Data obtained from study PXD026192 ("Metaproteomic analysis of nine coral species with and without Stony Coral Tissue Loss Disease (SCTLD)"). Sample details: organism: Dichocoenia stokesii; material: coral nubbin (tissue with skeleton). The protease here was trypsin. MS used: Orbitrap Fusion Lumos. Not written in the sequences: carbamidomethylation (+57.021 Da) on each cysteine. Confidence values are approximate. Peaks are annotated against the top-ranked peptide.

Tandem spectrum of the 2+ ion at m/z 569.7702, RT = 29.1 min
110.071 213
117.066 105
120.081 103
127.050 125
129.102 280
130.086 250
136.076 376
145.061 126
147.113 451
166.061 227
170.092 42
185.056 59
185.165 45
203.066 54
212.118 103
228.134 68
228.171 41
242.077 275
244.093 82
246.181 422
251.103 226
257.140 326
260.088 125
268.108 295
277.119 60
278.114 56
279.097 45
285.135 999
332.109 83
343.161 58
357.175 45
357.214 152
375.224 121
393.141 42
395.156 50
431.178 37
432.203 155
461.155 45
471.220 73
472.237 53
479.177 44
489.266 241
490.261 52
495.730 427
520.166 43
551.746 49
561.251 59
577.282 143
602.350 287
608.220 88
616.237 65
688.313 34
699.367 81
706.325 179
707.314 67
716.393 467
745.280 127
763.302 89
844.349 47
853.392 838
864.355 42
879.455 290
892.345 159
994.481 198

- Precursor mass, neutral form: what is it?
  First m/z − 1.00728, then × 2: 1137.526 Da.

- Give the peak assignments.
  117.066 = a2, 127.050 = b2-H2O, 129.102 = y1-H2O, 130.086 = y1-NH3, 136.076 = imm. Y, 145.061 = b2, 147.113 = y1, 185.056 = int(SD-H2O), 203.066 = int(SD), 228.134 = int(NL), 228.171 = y2-H2O, 242.077 = b3-H2O, 244.093 = int(NE), 246.181 = y2, 251.103 = int(DY-CO), 260.088 = b3, 278.114 = int(YN), 279.097 = int(DY), 343.161 = int(NEV), 357.175 = int(LNE), 357.214 = y3-H2O, 375.224 = y3, 393.141 = int(DYN), 471.220 = int(NLNE), 472.237 = y4-NH3, 489.266 = y4, 520.166 = b5-NH3, 602.350 = y5, 699.367 = y6-NH3, 716.393 = y6, 879.455 = y7, 994.481 = y8

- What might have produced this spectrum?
  GSDYNLNEVK - very high, 99%

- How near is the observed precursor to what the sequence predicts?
  A theoretical m/z of 569.7724 puts the error at -3.8 ppm.